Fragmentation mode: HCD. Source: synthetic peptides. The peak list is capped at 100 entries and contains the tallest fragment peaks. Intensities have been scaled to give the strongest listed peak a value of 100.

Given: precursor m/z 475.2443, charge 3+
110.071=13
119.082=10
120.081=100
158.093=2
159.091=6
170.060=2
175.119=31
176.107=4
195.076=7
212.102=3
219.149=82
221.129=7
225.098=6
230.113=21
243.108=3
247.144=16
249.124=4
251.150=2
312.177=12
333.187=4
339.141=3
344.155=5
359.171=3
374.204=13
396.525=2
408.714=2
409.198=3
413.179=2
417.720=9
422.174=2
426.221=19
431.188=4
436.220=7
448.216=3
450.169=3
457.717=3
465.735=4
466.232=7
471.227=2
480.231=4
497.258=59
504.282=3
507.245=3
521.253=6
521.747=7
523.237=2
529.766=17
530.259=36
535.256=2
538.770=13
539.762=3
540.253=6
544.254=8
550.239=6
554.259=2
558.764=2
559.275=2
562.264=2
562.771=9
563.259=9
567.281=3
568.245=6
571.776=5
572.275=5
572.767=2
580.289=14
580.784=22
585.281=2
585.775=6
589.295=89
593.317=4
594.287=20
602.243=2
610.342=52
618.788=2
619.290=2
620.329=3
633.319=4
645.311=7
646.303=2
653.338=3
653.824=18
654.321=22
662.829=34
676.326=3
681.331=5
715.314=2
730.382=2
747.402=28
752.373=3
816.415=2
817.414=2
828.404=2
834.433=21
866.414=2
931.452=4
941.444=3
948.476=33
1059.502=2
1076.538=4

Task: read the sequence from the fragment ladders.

The precursor at m/z 475.2443, charge 3+, has a neutral mass of 1422.711 Da.

From the C-terminus, the y series, with water plus one proton (19.018) as its origin:
y1 175.119: +156.101 = R
y2 312.177: +137.058 = H
y3 426.221: +114.044 = N
y4 497.258: +71.037 = A
y5 610.342: +113.084 = L/I
y6 747.402: +137.060 = H
y7 834.433: +87.031 = S
y8 948.476: +114.043 = N
y9 1076.538: +128.062 = Q
From: last y ion; to: whole peptide (MH+); difference: 347.18 = a stretch that the mass alone does not identify

Sequence with mass gaps: (347.18 Da)QNSHLANHR. L = Leu or Ile.

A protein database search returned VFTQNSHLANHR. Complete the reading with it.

VFT accounts for the 347.18 gap (calc. 347.185).
The peptide's calculated mass is 1422.712 Da.

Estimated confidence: near certain, 99%
Peak labels:
imm H 110.071
imm F 120.081
y1-NH3+ 158.093
y1+ 175.119
int(TQ-H2O) 212.102
a2+ 219.149
int(FT-CO) 221.129
int(SH) 225.098
int(TQ) 230.113
int(QN) 243.108
b2+ 247.144
int(FT) 249.124
int(HL) 251.150
y2+ 312.177
int(NSH) 339.141
int(TQN) 344.155
y6++ 374.204
y7-H2O++ 408.714
y3-NH3+ 409.198
y7++ 417.720
y3+ 426.221
int(TQNS) 431.188
y8-H2O++ 465.735
y8-NH3++ 466.232
y4-NH3+ 480.231
y4+ 497.258
y9-H2O++ 529.766
y9-NH3++ 530.259
y9++ 538.770
y10-H2O++ 580.289
y10-NH3++ 580.784
y10++ 589.295
y5-NH3+ 593.317
y5+ 610.342
y11-H2O++ 653.824
y11-NH3++ 654.321
y11++ 662.829
y6+ 747.402
y7-H2O+ 816.415
y7-H2O+ M+1 817.414
y7+ 834.433
y8-NH3+ 931.452
y8+ 948.476
y9-NH3+ 1059.502
y9+ 1076.538